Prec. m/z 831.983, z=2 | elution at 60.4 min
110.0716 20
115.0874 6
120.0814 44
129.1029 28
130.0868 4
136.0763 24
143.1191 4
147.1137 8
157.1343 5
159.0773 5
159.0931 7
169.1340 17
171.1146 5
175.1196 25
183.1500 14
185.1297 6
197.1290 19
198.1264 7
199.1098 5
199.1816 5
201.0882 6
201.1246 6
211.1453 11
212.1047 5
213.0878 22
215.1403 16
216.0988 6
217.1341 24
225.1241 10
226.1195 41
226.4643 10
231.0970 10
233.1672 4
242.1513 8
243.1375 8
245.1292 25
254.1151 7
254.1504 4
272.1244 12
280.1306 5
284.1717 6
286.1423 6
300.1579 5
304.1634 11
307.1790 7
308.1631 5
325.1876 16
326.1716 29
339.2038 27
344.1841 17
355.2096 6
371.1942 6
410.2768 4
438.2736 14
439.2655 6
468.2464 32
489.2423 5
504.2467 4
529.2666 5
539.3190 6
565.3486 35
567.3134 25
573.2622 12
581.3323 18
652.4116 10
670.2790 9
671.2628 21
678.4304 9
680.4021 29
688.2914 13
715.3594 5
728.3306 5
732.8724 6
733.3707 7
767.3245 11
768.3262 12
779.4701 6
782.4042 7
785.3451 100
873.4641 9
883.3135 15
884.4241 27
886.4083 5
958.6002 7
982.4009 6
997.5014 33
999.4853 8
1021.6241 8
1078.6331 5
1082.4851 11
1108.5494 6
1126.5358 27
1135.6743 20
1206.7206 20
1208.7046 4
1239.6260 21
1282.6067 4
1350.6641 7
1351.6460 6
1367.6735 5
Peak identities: 147.1137 [y_1 +K], 284.1717 [y_2 +H], 355.2096 [y_3 +A], 565.3486 [y_5 +PL], 678.4304 [y_6 +L], 1021.6241 [y_9 +PFV], 1078.6331 [y_10 +G], 1135.6743 [y_11 +G], 1206.7206 [y_12 +A], 231.0970 [b_2 +ET], 344.1841 [b_3 +L], 129.1029 [y_1-H2O], 130.0868 [y_1-NH3], 213.0878 [b_2-H2O], 326.1716 [b_3-H2O], 567.3134 [b_6-H2O], 212.1047 [internal GGP], 242.1513 [internal IAG], 110.0716 [Imm-H], 120.0814 [Imm-F]
Candidate peptides:
1. ETLIAGGPFVLPLAHK	99%
PTMs: none; Formula: C79H127N19O20; Theoretical neutral mass: 1661.9505 Da; Matched intensity: 25%; Bond coverage: 11 of 15; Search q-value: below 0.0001; Observed mass: 1661.951 Da; Order taken from the database: E1-T2, P8-V10, P12-L13

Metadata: Proteolytic enzyme: trypsin. Fragmentation technique: HCD.